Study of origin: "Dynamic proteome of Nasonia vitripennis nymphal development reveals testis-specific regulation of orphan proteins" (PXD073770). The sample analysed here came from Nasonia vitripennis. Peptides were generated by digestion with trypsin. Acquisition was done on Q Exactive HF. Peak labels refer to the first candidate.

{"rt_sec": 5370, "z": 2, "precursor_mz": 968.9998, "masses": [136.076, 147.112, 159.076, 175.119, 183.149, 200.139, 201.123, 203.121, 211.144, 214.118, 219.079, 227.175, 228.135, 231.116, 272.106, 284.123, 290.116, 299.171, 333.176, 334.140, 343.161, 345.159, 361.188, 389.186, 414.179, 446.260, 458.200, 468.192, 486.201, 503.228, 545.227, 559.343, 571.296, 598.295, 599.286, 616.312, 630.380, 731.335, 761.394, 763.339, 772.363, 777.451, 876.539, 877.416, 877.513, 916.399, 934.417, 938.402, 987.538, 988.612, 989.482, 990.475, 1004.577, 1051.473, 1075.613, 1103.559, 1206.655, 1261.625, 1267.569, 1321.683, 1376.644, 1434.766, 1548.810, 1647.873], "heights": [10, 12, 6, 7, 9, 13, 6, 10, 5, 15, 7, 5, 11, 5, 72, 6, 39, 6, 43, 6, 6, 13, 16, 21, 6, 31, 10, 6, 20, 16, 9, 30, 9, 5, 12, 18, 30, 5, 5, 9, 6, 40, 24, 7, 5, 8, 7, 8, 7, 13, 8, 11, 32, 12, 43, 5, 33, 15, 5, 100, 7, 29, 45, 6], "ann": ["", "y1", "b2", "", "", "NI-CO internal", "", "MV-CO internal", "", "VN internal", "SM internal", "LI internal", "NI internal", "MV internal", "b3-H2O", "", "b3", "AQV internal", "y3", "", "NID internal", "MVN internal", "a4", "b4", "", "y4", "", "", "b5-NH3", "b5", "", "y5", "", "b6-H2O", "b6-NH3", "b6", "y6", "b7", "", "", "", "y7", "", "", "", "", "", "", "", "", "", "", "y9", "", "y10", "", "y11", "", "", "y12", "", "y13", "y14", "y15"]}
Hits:
1) ASMVNIDMAQVFALIGEK 0.99
Modified residues: none | Monoisotopic mass: 1935.9798 Da | Matched intensity: 76% | Bond coverage: 14 of 17 | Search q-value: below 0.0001